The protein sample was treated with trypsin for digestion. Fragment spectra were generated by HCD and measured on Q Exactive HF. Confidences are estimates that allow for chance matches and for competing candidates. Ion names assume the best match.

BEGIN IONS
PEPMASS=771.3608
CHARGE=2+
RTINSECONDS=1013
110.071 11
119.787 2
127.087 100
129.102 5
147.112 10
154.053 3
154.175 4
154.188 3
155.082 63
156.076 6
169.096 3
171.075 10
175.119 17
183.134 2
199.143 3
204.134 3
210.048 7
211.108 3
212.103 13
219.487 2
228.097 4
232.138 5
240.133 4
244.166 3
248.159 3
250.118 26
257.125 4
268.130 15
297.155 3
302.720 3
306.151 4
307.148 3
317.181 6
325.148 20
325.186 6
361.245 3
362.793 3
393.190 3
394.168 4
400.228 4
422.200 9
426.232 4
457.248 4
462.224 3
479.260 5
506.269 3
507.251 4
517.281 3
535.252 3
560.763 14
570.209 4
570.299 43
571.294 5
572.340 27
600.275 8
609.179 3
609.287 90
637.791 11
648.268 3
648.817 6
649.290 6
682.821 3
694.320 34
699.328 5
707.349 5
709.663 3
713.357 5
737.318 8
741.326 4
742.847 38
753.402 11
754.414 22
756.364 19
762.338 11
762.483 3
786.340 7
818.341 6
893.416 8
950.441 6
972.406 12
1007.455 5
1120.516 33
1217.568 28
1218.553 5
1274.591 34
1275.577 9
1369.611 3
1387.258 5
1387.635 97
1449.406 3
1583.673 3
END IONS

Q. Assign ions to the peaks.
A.
  110.07 imm H
  127.09 a2
  155.08 b2
  169.10 internal PA
  171.08 internal P(+15.99)G
  175.12 y1
  211.11 internal PP(+15.99)
  228.10 internal P(+15.99)GG
  232.14 y2
  240.13 a3
  250.12 b3-H2O
  268.13 b3
  297.16 a4
  325.15 b4
  400.23 y4
  422.20 b5
  457.25 y5
  535.25 b6
  560.76 y12^2
  570.30 y6
  600.28 y13-H2O^2
  609.29 y13^2
  637.79 y14^2
  649.29 b8
  694.32 y15^2
  699.33 y7
  742.85 y16^2
  756.36 y8
  762.34 precursor-H2O^2
  786.34 b9
  893.42 y9
  950.44 y10
  972.41 b11
  1007.46 y11
  1120.52 y12
  1217.57 y13
  1274.59 y14
  1369.61 y15-H2O
  1387.64 y15

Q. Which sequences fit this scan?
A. GPP(+15.99)GPP(+15.99)GGHGEP(+15.99)GPAGR
Estimated probability: 90%

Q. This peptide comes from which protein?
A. Nematode cuticle collagen N-terminal domain-containing protein (col-20, P91249, Caenorhabditis elegans), residues 159 to 175.

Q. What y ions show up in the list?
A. y1, y2, y4, y5, y6, y7, y8, y9, y10, y11, y12, y13, y14, y15 and y16.

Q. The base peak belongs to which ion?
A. The m/z 127.087 peak is a2, meaning the first 2 residues (GP), charge 1+, minus CO.